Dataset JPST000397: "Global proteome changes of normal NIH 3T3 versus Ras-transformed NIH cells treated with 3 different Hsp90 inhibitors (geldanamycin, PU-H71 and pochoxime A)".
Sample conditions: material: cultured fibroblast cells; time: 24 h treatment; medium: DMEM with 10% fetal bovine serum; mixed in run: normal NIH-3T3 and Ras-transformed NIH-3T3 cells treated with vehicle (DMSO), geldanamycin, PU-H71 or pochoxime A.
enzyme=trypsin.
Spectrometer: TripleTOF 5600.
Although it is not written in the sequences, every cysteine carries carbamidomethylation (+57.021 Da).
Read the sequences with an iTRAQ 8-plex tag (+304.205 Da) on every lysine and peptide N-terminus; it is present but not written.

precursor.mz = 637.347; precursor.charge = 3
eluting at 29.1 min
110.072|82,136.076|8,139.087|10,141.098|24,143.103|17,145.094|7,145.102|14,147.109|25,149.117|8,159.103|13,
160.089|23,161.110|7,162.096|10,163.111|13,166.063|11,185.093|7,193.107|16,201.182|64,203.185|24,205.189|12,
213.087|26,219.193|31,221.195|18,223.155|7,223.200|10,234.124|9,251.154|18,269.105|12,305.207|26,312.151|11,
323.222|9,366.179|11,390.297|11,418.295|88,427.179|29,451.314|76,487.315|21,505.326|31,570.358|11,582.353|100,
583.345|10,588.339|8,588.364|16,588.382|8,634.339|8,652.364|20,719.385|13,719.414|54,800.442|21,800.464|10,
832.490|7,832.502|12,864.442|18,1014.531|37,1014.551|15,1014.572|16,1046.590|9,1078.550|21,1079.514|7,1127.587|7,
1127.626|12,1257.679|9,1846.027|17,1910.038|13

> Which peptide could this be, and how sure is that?
  ISM(ox)PDVDLHMK 99%

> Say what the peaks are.
451.31 -> y1, 582.35 -> y2, 719.41 -> y3, 832.50 -> y4, 1046.59 -> y6, 418.30 -> b1, 505.33 -> b2, 652.36 -> b3, 864.44 -> b5, 1078.55 -> b7, 487.32 -> b2-H2O, 588.36 -> b3-CH4SO, 800.44 -> b5-CH4SO, 1014.53 -> b7-CH4SO, 1127.63 -> b8-CH4SO, 390.30 -> a1, 185.09 -> int. PD-CO, 213.09 -> int. PD, 269.11 -> int. HM, 427.18 -> int. PDVD, 110.07 -> Imm-H

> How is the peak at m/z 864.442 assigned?
mz=864.442; ion=b5; description=the first 5 residues (ISMPD), charge 1+

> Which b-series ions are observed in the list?
b1, b2, b3, b5 and b7.

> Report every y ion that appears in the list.
y1, y2, y3, y4 and y6.